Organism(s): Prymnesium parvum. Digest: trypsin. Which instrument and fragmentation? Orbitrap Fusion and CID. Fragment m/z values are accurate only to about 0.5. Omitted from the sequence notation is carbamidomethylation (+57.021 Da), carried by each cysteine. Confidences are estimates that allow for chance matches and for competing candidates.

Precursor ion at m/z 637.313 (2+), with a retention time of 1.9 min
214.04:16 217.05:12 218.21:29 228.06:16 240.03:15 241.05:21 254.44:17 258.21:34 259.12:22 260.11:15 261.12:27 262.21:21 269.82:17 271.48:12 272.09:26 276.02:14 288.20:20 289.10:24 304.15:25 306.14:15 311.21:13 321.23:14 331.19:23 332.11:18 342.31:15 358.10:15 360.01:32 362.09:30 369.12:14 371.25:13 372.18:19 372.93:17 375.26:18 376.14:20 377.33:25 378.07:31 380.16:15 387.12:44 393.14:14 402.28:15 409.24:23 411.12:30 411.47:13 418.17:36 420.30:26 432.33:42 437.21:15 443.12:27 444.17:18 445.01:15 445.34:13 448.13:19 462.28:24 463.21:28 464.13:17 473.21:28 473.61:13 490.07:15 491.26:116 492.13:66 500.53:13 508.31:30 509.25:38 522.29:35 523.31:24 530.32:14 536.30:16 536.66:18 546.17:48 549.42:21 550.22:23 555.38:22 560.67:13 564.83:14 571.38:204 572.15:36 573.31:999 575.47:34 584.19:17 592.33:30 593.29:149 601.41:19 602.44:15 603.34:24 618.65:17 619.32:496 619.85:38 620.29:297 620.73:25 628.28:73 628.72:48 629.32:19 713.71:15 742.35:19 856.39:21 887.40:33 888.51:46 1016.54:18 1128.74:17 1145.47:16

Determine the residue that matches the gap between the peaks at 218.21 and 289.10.
For a gap of 70.89, the match is alanine (A), with residue mass 71.04.

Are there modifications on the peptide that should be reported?
No modifications to list.

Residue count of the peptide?
11 residues.

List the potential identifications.
KEEPKEDEAAK
Assignment confidence: firm, 98%

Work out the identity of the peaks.
573.31 (y10^2+), 387.12 (b3), 418.17 (y4), 887.40 (y8), 218.21 (y2), 272.09 (y3-17), 289.10 (y3), 856.39 (b7), 241.05 (b2-17)

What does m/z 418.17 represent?
Identity of m/z 418.17: y4 - the last 4 residues (EAAK), charge 1+.

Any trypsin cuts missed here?
Missed after K1 and K5; count 2.